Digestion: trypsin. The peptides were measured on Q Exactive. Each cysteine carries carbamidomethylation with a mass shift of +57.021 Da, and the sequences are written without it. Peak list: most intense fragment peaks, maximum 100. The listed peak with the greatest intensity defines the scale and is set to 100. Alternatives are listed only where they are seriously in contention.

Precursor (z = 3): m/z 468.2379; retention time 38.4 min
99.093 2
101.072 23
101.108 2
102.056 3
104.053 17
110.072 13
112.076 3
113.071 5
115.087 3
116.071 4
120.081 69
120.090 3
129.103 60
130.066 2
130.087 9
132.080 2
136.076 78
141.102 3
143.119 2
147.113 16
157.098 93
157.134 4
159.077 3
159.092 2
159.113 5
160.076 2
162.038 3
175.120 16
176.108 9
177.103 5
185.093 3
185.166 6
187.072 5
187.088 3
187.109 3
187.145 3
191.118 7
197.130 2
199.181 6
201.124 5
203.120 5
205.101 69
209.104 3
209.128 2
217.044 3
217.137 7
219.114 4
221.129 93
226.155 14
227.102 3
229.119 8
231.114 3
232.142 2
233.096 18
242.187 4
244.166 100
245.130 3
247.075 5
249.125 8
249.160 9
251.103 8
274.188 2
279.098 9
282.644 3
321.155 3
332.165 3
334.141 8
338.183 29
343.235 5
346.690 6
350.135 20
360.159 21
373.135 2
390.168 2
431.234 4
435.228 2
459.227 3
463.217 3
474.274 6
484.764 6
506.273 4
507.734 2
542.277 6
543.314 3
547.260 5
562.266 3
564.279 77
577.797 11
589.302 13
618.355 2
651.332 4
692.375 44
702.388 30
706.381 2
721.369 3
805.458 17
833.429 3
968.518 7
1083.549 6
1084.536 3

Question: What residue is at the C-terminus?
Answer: Arginine, i.e. R.

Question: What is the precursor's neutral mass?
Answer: 1401.692 Da. Working: subtract the proton mass 1.00728 from the m/z, then multiply by 3.

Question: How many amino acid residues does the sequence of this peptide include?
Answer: 11 residues.

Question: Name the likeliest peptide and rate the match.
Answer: TFADYIKPEYR
How sure: secure

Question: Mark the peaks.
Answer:
m/z 101.108: immonium K
m/z 102.056: immonium E
m/z 120.081: immonium F
m/z 136.076: immonium Y
m/z 175.120: y1
m/z 221.129: a2
m/z 231.114: b2-H2O
m/z 249.125: b2
m/z 282.644: y4++
m/z 321.155: y2-NH3
m/z 334.141: internal FAD
m/z 338.183: y2
m/z 346.690: y5++
m/z 350.135: internal ADY
m/z 390.168: internal PEY
m/z 463.217: internal ADYI
m/z 484.764: y7++
m/z 542.277: y8++
m/z 564.279: y4
m/z 577.797: y9++
m/z 651.332: y10++
m/z 692.375: y5
m/z 805.458: y6
m/z 968.518: y7
m/z 1083.549: y8

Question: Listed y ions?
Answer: y1, y2, y4, y5, y6, y7, y8, y9 and y10.

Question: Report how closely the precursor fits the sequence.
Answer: The error is -0.7 ppm, given a calculated m/z of 468.2382.

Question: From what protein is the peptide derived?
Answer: Cytochrome c oxidase subunit 4, mitochondrial (MDCFG202_LOCUS108276, A0A9N8NG76, Gibberella zeae), residues 268 to 278 (shared; other genes: 1).